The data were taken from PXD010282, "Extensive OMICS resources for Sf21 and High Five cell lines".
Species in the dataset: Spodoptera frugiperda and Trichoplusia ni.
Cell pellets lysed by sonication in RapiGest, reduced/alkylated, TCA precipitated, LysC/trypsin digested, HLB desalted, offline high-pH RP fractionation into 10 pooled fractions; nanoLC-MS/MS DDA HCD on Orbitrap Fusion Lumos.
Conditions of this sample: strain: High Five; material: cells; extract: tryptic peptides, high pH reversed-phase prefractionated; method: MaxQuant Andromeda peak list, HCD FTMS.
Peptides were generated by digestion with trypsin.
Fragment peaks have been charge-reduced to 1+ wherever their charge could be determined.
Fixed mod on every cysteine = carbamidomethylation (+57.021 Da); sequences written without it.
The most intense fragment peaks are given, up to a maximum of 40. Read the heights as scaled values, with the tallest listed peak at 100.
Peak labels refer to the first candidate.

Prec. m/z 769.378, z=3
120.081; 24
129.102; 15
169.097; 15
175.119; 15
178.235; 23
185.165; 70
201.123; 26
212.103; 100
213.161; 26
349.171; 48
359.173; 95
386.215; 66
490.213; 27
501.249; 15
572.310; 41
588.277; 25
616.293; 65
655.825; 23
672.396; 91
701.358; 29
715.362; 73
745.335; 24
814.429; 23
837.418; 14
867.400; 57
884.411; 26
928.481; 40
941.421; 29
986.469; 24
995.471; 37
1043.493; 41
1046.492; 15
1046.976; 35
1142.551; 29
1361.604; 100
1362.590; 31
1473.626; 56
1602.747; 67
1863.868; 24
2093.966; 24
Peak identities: b_13-NH3 (1361.604), y_3 (386.215), b_12-H2O++ (616.293), y_8 (928.481), y_6 (701.358), y_5 (588.277), y_7 (814.429), y_4 (501.249), y_1 (175.119)
Call: HPNAVAACTVDLENLISDPNR
Assignment confidence: 90%
Lower-ranked matches: none in contention
Modifications: only the fixed ones
Bonds covered: 7 of 20
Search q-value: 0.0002